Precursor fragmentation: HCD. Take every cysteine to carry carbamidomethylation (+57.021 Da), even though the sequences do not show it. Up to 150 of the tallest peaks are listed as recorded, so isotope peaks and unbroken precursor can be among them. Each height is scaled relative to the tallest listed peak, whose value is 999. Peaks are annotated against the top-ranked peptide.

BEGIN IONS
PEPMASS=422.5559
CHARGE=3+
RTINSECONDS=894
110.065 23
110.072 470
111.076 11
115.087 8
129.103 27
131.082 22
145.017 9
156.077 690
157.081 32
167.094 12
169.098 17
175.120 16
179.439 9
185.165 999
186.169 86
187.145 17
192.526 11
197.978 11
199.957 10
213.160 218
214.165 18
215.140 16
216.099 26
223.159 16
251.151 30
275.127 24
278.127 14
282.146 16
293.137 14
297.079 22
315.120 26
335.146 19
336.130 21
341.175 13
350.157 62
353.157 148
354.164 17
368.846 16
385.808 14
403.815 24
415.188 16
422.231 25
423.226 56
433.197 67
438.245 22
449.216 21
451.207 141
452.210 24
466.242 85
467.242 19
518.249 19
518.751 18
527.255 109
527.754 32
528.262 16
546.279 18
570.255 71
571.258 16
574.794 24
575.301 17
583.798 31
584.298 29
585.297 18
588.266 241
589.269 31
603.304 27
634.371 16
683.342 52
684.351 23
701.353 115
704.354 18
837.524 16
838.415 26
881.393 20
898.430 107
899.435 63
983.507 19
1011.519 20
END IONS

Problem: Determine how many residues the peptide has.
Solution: It has 11 residues.

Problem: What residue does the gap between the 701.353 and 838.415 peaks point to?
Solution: Observed 137.062, residue mass 137.059, matched to histidine (H).

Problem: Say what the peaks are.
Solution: y1 +H at 156.08; y2 +H at 293.14; y3 +G at 350.16; y4 +T at 451.21; y5 +H at 588.27; y6 +I at 701.35; y7 +H at 838.42; y9++ +TN at 527.26; y10++ +L at 583.80; b2 +VL at 213.16; y2-H2O at 275.13; y4-H2O at 433.20; y5-H2O at 570.26; y6-H2O at 683.34; y9-H2O++ at 518.25; y10-H2O++ at 574.79; a2 at 185.17; LT-CO internal at 187.15; LT internal at 215.14; TN internal at 216.10; HI-CO internal at 223.16; HI internal at 251.15; TNH-H2O internal at 335.15; TNH internal at 353.16; LTNH internal at 466.24; immonium H at 110.07; immonium H M+1 at 111.08; y1 M+1 at 157.08; a2 M+1 at 186.17; b2 M+1 at 214.17; TNH internal M+1 at 354.16; y4 M+1 at 452.21; LTNH internal M+1 at 467.24; y9-H2O++ M+1 at 518.75; y9++ M+1 at 527.75; y5-H2O M+1 at 571.26; y10-H2O++ M+1 at 575.30; y10++ M+1 at 584.30; y5 M+1 at 589.27; y6-H2O M+1 at 684.35

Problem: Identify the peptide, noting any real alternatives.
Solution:
  VLTNHIHTGHH	99%